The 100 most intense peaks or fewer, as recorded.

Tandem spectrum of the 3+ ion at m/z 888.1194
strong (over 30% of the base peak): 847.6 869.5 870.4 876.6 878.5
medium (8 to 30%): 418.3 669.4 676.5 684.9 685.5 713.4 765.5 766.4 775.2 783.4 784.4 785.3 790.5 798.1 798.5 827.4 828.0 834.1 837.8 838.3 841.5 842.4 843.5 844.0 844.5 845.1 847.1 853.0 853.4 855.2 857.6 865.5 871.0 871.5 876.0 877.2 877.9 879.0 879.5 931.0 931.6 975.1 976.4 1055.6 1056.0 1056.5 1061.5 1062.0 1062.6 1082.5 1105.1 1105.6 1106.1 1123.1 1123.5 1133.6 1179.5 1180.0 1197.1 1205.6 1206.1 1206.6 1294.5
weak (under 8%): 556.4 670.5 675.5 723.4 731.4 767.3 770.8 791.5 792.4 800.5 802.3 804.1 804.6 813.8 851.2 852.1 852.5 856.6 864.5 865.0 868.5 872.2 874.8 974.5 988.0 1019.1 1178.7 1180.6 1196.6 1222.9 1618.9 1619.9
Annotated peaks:
418.3: b_1
556.4: b_5++
684.9: b_8++
713.4: b_9++
802.3: y_9
844.0: b_12++
878.5: b_13-H2O++
931.0: b_14++
976.4: y_11
988.0: b_16++
1062.0: b_17++
1105.1: b_18++
1123.1: y_22++
1123.5: y_12
1133.6: b_19++
1196.6: b_21-H2O++
1205.6: b_21++
1294.5: y_15
Putative peptide: (+304.21)-ISSSK(+304.21)GSLGGGFSSGGFSGGSFS [confident]
Modifications: an iTRAQ 8-plex tag on the N-terminus and an iTRAQ 8-plex tag on K5; Chemical formula: C102[13C]14H180N30[15N]2O39; Precursor error: -5.0 ppm; Explained intensity: 17%; Cleavages seen: 12 of 22; Protein: Keratin, type I cytoskeletal 10 (KRT10, P13645); Protein positions: 36-58; Protein's organism: Homo sapiens; Precursor neutral mass: 2661.336 Da; Peptide ends: one end was not made by the enzyme

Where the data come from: The sample was obtained from Homo sapiens. Experimental condition: material: brain frontal lobe extract; clinical group: non-dementia postmortem; extract: streptavidin affinity capture eluate with biotinylated somatostatin peptide baits; mixed baits: SST28, SST14, SST14Δ7–10 control. For digestion, trypsin was used. For these measurements the instrument was Orbitrap Fusion ETD and fragmentation was done by CID. Expect fragment mass errors of up to 0.5 m/z.